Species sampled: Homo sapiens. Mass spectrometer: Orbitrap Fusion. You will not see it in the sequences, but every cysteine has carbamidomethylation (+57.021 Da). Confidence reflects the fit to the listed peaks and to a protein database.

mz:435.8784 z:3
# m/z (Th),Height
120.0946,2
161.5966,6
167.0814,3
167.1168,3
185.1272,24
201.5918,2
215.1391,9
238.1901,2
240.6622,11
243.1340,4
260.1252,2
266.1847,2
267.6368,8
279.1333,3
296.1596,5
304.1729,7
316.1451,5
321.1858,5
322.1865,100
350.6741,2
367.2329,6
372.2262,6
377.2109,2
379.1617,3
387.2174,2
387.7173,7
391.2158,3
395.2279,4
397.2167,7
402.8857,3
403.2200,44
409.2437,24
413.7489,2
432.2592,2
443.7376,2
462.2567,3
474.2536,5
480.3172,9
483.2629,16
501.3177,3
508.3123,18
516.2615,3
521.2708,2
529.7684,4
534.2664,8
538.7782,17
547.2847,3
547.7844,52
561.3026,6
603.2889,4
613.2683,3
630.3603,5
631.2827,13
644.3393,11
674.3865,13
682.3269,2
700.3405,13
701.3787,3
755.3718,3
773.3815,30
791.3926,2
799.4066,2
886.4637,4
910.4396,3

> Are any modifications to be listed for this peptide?
Yes; a heavy SILAC label on R3, phosphorylation on S6 and a heavy SILAC label on R10.

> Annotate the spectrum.
y2: 322.1865
y9-H3PO4++: 547.7844
precursor-H3PO4+++: 403.2200
y1: 185.1272
b3: 409.2437
b4: 508.3123
y8-H3PO4++: 483.2629
b6-H3PO4: 674.3865
y6-H3PO4: 700.3405
a4: 480.3172
a2: 215.1391
y4++: 267.6368
y4: 534.2664
y2-H2O: 304.1729
y2++: 161.5966
internal-ER[Label:13C(6)15N(4)]: 296.1596
y5-H3PO4: 603.2889
b8-H3PO4: 886.4637
internal-ER[Label:13C(6)15N(4)]V: 395.2279
b2: 243.1340
y4-H2O: 516.2615
y1-H2O: 167.1168
y6-H3PO4++: 350.6741
y7-H3PO4: 799.4066
b8-H3PO4++: 443.7376
internal-R[Label:13C(6)15N(4)]V: 266.1847
internal-R[Label:13C(6)15N(4)]V-CO: 238.1901

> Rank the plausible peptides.
1. LER[Label:13C(6)15N(4)]VPS[Phospho]PDHR[Label:13C(6)15N(4)]	secure

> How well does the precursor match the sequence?
m/z (calc) = 435.8787; error = -0.6 ppm.

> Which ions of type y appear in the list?
y1, y2 and y4.

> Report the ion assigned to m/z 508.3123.
That's b4 at m/z 508.3123, in other words the first 4 residues (LERV), charge 1+.